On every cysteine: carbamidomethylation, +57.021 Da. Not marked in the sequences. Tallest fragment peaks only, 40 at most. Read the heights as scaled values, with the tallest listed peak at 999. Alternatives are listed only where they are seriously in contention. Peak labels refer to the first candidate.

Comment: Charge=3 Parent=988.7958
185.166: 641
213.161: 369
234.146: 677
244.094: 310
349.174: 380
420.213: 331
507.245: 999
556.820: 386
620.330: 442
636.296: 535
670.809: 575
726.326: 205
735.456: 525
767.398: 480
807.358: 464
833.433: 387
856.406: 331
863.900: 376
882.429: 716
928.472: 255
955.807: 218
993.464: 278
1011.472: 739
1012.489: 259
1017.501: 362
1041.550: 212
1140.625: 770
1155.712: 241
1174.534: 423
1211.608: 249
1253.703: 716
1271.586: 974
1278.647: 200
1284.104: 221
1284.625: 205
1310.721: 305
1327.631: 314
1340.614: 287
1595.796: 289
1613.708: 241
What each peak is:
185.166 a2
213.161 b2
234.146 y2
349.174 y3
420.213 y4
507.245 y5
620.330 y6
636.296 y11++
670.809 y12-H3PO4++
735.456 b7-H3PO4
767.398 y7
807.358 y15-H3PO4++
833.433 b7
863.900 y16-H3PO4++
882.429 y8
928.472 b17-H3PO4++
993.464 y9-H2O
1011.472 y9
1017.501 y19-H3PO4++
1140.625 b10
1174.534 y10
1253.703 b11
1271.586 y11
1284.104 y23-H3PO4++
1310.721 b12
1327.631 y24-H3PO4++
1340.614 y12-H3PO4
1613.708 y15-H3PO4
ID: VLSPLRS[Phospho]PPLLGSES[Phospho]PYEDFLSADSK (55%) or VLS[Phospho]PLRSPPLLGSES[Phospho]PYEDFLSADSK (25%) or something else (20%)
Organism: Mus musculus; Precursor neutral mass: 2963.366 Da

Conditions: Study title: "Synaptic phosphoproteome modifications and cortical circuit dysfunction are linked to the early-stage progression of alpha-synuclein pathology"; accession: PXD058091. The origin of the sample is Mus musculus. Sample details: strain: C57; material: sensorimotor cortex homogenate; treatment: alpha-synuclein preformed fibrils; time: 3 months post-injection; extract: phosphopeptide enrichment (PolyMAC). Enzyme used for proteolysis: trypsin. Mass spectrometer: Orbitrap Fusion Lumos. Fragmentation method: HCD.